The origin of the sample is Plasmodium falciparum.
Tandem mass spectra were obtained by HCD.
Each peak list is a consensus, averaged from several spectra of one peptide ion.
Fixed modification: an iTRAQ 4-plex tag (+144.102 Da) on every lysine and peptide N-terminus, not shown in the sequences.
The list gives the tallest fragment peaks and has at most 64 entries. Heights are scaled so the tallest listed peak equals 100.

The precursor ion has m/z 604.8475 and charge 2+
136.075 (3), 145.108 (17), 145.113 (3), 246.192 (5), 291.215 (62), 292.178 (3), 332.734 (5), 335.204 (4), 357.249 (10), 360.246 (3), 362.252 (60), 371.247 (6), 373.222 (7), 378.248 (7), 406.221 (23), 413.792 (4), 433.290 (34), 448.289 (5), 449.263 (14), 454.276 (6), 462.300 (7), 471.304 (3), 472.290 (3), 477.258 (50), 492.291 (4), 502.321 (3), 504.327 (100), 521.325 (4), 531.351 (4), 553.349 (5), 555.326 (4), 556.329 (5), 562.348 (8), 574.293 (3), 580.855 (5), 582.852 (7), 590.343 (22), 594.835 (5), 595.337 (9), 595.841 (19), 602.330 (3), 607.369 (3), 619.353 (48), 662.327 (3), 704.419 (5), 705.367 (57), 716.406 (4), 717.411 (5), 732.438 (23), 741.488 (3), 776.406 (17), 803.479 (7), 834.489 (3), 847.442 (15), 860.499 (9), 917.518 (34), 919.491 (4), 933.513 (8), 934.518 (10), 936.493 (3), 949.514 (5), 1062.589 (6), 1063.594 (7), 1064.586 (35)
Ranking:
1) FGGALDAAAK (99%)
Theoretical neutral mass: 1207.6805 Da | Intensity explained: 72% | Cleavages seen: 9 of 9
Annotated peaks: y4 504.327; y1 291.215; y2 362.252; b6 705.367; b4 477.258; y5 619.353; y3 433.290; y9 917.518; b3 406.221; y6 732.438; b5 590.343; prec-H2O++ 595.841; b7 776.406; whole tag 145.108; b8 847.442; a4 449.263; y8 860.499; a5 562.348; y7 803.479; y5-NH3 602.330; b1 292.178